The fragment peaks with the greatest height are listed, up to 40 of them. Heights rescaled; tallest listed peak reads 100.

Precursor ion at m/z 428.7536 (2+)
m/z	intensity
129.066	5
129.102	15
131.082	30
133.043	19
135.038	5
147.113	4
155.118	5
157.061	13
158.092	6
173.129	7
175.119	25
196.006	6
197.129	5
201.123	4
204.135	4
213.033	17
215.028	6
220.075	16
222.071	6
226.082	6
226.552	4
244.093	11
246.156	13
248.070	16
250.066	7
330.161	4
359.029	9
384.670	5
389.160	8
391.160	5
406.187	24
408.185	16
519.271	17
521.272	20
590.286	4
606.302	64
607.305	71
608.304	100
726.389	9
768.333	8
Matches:
1. ISERVPR | moderate
Observed mass: 855.493 Da
Annotated peaks:
158.092 → y1-NH3
173.129 → a2
175.119 → y1
201.123 → b2
330.161 → b3
726.389 → y6-NH3

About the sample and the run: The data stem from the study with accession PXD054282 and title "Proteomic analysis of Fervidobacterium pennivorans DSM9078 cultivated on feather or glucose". The material is from Fervidobacterium pennivorans DSM 9078. The sample: strain: DSM 9078; genome: CP003260. Proteins were proteolysed with trypsin. Data were collected on Orbitrap Exploris 480.